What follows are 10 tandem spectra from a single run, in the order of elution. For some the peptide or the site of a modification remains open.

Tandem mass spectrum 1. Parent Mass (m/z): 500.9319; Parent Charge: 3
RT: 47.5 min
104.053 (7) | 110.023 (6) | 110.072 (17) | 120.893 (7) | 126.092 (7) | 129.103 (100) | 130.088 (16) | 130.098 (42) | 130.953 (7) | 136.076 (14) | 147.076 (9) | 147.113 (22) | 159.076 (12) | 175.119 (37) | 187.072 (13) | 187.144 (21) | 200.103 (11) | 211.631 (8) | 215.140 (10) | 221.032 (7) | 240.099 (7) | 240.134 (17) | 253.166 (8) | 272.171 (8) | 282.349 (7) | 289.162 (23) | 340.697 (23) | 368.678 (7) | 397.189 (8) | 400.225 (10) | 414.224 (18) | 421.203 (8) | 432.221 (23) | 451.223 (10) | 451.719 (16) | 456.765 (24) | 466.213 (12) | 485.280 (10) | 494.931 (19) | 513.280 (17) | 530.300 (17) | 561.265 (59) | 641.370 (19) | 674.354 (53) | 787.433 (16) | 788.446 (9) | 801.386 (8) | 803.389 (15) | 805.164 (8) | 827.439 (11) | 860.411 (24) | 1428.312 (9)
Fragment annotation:
* 175.119 = y1
* 253.166 = b2-NH3
* 340.697 = b6-H2O²⁺
* 414.224 = b7²⁺
* 432.221 = y3
* 494.931 = precursor-H2O³⁺
* 513.280 = b4
* 561.265 = y4
* 641.370 = b5
* 674.354 = y5
* 803.389 = y6
* 827.439 = b7
* 860.411 = y7
Putative peptide: IRNEKGEIEQER (firm)
Modified residues: none | Chemical formula: C61H105N21O23 | Explained intensity: 36% | Bond coverage: 7 of 11

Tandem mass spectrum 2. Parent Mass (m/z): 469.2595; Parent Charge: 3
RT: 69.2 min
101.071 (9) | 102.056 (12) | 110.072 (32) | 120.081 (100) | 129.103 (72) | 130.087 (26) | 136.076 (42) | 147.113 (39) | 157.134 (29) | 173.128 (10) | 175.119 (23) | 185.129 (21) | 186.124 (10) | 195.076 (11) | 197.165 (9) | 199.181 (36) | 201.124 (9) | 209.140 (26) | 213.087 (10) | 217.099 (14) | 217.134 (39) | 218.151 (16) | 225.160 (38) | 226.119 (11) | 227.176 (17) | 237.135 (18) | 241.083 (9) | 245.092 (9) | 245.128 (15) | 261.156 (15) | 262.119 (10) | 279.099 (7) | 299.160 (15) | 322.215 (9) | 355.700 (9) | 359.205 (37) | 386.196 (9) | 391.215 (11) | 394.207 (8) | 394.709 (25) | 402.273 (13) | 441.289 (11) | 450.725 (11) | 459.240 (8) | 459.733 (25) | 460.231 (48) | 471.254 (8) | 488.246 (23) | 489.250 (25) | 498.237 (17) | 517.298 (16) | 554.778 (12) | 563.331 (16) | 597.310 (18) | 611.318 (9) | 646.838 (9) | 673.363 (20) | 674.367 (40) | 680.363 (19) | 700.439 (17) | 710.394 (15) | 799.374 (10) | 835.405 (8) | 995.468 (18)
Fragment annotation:
* 101.071 = immonium Q
* 102.056 = immonium E
* 129.103 = y1-H2O
* 130.087 = y1-NH3
* 147.113 = y1
* 157.134 = a2
* 185.129 = b2
* 498.237 = y9²⁺
* 554.778 = y10²⁺
* 611.318 = y11²⁺
* 646.838 = y12²⁺
* 995.468 = y9
Putative peptide: LALISSDKSEQSK (good)
Modified residues: none | Chemical formula: C59H104N16O23 | Explained intensity: 21% | Bond coverage: 5 of 12 | Organism: Mus musculus

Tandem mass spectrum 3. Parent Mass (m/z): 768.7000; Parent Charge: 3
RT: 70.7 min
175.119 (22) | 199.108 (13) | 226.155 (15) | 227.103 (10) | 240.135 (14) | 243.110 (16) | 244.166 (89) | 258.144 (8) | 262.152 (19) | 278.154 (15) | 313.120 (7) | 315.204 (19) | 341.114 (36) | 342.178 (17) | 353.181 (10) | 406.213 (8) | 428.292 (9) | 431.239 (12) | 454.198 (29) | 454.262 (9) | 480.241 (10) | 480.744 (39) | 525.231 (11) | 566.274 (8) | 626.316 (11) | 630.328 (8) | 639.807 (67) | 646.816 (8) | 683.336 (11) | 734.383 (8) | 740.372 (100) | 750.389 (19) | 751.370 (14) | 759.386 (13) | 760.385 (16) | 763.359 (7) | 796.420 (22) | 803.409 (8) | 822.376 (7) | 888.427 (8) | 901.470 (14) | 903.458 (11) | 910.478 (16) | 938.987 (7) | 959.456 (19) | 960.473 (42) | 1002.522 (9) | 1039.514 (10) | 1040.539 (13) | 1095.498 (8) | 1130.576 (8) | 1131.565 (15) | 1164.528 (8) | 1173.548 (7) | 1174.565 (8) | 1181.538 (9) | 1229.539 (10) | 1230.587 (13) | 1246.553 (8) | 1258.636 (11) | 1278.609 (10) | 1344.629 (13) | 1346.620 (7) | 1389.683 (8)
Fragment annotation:
* 175.119 = y1
* 278.154 = b5²⁺
* 480.241 = b9²⁺
* 480.744 = y8²⁺
* 566.274 = y10²⁺
* 734.383 = y6
* 759.386 = b7
* 888.427 = b8
* 959.456 = b9
* 960.473 = y8
* 1040.539 = b10-H2O
* 1131.565 = y10
* 1173.548 = b11
* 1229.539 = y11-NH3
* 1230.587 = b12
* 1246.553 = y11
* 1344.629 = b13
Putative peptide: ETARPGFEAVDGNPETNKSER (good)
Modified residues: none | Chemical formula: C95H150N30O37 | Explained intensity: 25% | Bond coverage: 10 of 20 | Organism: Mus musculus

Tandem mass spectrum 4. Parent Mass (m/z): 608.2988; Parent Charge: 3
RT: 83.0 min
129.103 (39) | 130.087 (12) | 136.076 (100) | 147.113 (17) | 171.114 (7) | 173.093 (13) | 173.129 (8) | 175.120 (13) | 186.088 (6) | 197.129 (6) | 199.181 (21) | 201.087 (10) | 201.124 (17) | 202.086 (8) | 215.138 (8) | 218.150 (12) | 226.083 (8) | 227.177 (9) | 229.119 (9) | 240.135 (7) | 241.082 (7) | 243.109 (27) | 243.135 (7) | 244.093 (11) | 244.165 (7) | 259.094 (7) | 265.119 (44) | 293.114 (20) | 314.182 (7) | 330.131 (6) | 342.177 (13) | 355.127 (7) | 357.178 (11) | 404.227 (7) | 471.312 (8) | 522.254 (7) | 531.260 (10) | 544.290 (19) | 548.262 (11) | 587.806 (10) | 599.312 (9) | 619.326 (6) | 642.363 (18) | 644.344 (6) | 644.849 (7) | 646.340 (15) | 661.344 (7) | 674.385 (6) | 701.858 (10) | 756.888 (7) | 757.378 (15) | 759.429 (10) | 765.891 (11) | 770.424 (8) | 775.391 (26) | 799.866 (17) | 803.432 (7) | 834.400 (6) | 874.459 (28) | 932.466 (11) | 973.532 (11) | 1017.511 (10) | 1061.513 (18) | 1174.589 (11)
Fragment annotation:
* 129.103 = y1-H2O
* 130.087 = y1-NH3
* 136.076 = immonium Y
* 147.113 = y1
* 199.181 = internal LI-CO
* 201.124 = y2-NH3
* 215.138 = internal IE-CO
* 218.150 = y2
* 227.177 = internal LI
* 229.119 = internal DL
* 241.082 = internal EE-H2O
* 243.135 = internal IE
* 244.093 = internal QD
* 259.094 = internal EE
* 265.119 = a2
* 293.114 = b2
* 357.178 = internal QDL
* 522.254 = y9-H2O²⁺
* 531.260 = y9²⁺
* 587.806 = y10²⁺
* 644.344 = y11²⁺
* 644.849 = y11²⁺ iso1
* 674.385 = y6
* 701.858 = y12²⁺
* 756.888 = y13-H2O²⁺
* 757.378 = y13-NH3²⁺
* 765.891 = y13²⁺
* 803.432 = y7
* 932.466 = y8
* 1061.513 = y9
* 1174.589 = y10
Putative peptide: YEQDLIEEEEKAQAK (firm)
Modified residues: none | Chemical formula: C78H123N19O31 | Explained intensity: 57% | Bond coverage: 10 of 14 | Organism: Mus musculus

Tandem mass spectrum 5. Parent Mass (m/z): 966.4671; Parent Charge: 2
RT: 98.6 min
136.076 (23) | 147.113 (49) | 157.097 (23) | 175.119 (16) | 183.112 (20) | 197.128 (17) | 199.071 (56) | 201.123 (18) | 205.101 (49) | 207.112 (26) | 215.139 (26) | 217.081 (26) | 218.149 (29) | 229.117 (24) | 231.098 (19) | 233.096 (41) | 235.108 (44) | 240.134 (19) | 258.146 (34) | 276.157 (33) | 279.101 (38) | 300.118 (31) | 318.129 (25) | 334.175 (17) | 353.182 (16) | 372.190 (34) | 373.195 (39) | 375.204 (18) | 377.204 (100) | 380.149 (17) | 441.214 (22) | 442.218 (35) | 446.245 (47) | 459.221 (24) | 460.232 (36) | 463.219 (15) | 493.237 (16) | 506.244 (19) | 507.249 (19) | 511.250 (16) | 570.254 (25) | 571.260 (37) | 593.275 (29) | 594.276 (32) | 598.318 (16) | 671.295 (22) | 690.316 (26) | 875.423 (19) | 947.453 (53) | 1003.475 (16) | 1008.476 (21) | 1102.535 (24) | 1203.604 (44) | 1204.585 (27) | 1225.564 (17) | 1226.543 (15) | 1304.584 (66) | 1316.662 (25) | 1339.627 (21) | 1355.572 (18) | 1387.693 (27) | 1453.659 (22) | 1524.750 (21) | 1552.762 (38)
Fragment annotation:
* 215.139 = a2
* 279.101 = y2
* 353.182 = b3-H2O
* 380.149 = y3
* 511.250 = b5-H2O
* 1304.584 = y12
* 1552.762 = b15
Putative peptide: ELQSAVPRDVEDGGVTME (tentative)

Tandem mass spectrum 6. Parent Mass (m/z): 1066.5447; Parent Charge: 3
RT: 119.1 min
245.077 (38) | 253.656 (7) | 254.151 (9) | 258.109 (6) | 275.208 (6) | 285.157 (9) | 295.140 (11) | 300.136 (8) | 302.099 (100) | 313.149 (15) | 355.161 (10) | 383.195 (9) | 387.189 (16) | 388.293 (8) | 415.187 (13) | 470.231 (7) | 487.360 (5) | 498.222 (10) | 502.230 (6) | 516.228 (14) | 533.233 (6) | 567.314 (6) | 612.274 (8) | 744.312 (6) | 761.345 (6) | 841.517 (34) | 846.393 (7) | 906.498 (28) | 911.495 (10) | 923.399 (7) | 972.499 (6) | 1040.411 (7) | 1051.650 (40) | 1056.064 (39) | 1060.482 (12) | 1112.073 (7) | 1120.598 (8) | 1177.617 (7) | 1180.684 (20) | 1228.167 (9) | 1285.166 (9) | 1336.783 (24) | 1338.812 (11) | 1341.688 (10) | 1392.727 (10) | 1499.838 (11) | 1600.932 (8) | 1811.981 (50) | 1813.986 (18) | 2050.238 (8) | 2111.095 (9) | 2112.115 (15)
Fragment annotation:
* 245.077 = b2
* 258.109 = internal QE
* 275.208 = y2
* 295.140 = internal PNT-H2O
* 300.136 = internal PAM
* 302.099 = b3
* 313.149 = internal PNT
* 355.161 = internal PQE
* 383.195 = internal GVEP
* 387.189 = a4
* 388.293 = y3
* 415.187 = b4
* 487.360 = y4
* 498.222 = b5-H2O
* 516.228 = b5
* 533.233 = internal PNTYG
* 567.314 = internal PQEVL
* 612.274 = b6-H2O
* 744.312 = b8
* 841.517 = y7
* 906.498 = y16²⁺
* 1051.650 = y9
* 1056.064 = y19²⁺
* 1112.073 = y20-NH3²⁺
* 1120.598 = y20²⁺
* 1180.684 = y10
* 1336.783 = y12
* 1341.688 = y25²⁺
* 1499.838 = y13
* 1811.981 = y16
* 2111.095 = y19
* 2112.115 = y19 iso1
Putative peptide: DEGLTNGGTLEPAMPNTYGVEPLPQEVLKK (firm)
Modified residues: none | Chemical formula: C140H225N35O48S | Explained intensity: 77% | Bond coverage: 16 of 29 | Organism: Mus musculus

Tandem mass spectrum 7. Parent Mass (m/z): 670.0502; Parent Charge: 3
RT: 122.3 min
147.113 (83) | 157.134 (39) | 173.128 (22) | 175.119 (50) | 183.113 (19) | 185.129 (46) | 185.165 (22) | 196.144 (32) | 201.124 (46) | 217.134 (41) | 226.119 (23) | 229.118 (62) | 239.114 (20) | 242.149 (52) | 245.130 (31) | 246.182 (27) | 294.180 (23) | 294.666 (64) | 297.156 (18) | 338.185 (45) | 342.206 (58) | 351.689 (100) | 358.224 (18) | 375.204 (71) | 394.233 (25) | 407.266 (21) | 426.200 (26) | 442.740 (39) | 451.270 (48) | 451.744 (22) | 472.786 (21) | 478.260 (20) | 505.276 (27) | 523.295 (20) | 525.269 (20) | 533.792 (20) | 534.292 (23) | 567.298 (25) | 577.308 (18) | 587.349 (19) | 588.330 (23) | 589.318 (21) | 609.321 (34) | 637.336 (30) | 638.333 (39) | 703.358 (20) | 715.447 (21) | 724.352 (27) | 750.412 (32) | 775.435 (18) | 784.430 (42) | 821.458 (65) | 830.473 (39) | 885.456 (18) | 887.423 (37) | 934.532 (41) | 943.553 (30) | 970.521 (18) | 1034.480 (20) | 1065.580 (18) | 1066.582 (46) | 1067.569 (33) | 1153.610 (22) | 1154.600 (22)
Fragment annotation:
* 147.113 = y1
* 201.124 = a2
* 229.118 = b2
* 246.182 = y2
* 294.180 = y5²⁺
* 338.185 = internal VHT
* 342.206 = b3
* 358.224 = y6²⁺
* 451.270 = internal LVHT
* 587.349 = y5
* 638.333 = b12-H2O²⁺
* 715.447 = y6
* 750.412 = b7
* 775.435 = y14-H2O²⁺
* 784.430 = y14²⁺
* 821.458 = b8
* 830.473 = y7
* 934.532 = b9
* 943.553 = y8
* 1065.580 = b10
Putative peptide: LDLVHTAALMLDKNNLVK (firm)
Modified residues: none | Chemical formula: C89H154N24O26S | Explained intensity: 36% | Bond coverage: 12 of 17 | Organism: Mus musculus

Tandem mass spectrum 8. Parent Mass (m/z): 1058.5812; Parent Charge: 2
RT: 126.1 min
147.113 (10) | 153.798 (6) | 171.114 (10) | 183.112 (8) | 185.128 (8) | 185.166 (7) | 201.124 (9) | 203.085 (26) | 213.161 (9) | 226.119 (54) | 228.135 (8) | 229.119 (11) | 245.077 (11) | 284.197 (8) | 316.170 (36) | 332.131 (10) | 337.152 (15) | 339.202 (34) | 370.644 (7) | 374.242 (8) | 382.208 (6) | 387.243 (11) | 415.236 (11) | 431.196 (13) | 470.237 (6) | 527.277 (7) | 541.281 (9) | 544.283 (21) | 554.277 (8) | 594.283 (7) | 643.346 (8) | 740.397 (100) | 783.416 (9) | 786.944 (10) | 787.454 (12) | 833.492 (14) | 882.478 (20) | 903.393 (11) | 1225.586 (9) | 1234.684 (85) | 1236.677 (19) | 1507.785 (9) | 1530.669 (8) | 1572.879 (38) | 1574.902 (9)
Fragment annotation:
* 147.113 = y1
* 171.114 = internal GI
* 185.128 = internal AL
* 185.166 = internal LV-CO
* 201.124 = internal VE-CO
* 203.085 = b2
* 213.161 = internal LV
* 226.119 = internal PQ
* 228.135 = internal IN
* 229.119 = internal VE
* 284.197 = internal ALV
* 316.170 = b3
* 339.202 = internal PQI
* 382.208 = internal PGIN
* 387.243 = a4
* 415.236 = b4
* 544.283 = b5
* 643.346 = y6
* 740.397 = y7
* 786.944 = y15²⁺
* 882.478 = b8
* 1234.684 = y12
* 1572.879 = y15
Putative peptide: MALVEPQIPGINIPPNVADK (good)
Modified residues: none | Chemical formula: C95H158N24O28S | Explained intensity: 71% | Bond coverage: 8 of 19 | Organism: Mus musculus

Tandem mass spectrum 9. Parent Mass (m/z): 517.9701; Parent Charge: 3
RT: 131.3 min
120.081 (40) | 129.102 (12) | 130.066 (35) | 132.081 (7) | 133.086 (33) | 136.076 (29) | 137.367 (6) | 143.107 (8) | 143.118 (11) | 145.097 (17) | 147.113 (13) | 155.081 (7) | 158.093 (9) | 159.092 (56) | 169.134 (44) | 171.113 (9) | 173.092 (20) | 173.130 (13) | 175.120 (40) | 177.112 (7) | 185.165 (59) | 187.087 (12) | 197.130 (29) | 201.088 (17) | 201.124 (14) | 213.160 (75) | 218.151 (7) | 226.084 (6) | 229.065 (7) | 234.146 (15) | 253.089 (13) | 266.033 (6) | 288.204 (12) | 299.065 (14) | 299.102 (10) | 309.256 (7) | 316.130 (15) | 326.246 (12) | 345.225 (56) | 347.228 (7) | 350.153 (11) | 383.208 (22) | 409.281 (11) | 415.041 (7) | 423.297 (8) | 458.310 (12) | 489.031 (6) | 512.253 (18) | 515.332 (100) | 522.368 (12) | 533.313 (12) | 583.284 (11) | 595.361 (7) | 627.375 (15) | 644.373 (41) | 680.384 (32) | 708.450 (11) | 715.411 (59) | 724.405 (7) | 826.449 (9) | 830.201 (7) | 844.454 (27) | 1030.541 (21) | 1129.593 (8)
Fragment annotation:
* 143.118 = internal GL-CO
* 158.093 = y1-NH3
* 159.092 = immonium W
* 169.134 = internal PV-CO
* 171.113 = internal GL
* 173.092 = internal EA-CO
* 175.120 = y1
* 185.165 = a2
* 197.130 = internal PV
* 201.088 = internal EA
* 213.160 = b2
* 288.204 = y2
* 316.130 = internal WE
* 326.246 = b3
* 345.225 = y3
* 383.208 = internal PVW
* 423.297 = b4
* 458.310 = y4
* 512.253 = internal PVWE
* 515.332 = y5
* 522.368 = b5
* 644.373 = y6
* 708.450 = b6
* 715.411 = y7
* 826.449 = y8-H2O
* 844.454 = y8
* 1030.541 = y9
* 1129.593 = y10
Putative peptide: VLLPVWEAEGLGLR (firm)
Modified residues: none | Chemical formula: C73H118N18O19 | Explained intensity: 63% | Bond coverage: 12 of 13 | Organism: Mus musculus

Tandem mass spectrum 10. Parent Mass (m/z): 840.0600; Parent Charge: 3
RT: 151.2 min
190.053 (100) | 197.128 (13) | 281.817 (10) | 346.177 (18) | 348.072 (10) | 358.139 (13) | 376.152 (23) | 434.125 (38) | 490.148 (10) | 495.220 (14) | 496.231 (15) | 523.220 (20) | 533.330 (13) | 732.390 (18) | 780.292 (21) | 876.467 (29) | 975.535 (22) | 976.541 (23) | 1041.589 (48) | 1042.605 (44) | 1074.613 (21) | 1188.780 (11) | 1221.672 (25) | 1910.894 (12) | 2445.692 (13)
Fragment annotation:
* 190.053 = b1
* 434.125 = b3
* 533.330 = y5
* 780.292 = b6
* 876.467 = y8
* 975.535 = y9
* 976.541 = y9 iso1
* 1074.613 = y10
* 1221.672 = y11
Putative peptide: (ac)-M(ox)EDFQASEETAFVVDEVSSIVK (good)
Modified residues: acetylation on the N-terminus and oxidation on M1 | Chemical formula: C109H168N24O42S | Explained intensity: 50% | Bond coverage: 8 of 21

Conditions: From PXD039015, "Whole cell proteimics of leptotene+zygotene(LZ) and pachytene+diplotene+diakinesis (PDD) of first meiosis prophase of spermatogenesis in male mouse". Derived from Mus musculus. Digestion enzyme: trypsin. Note that the data were acquired on Q Exactive Plus with HCD fragmentation.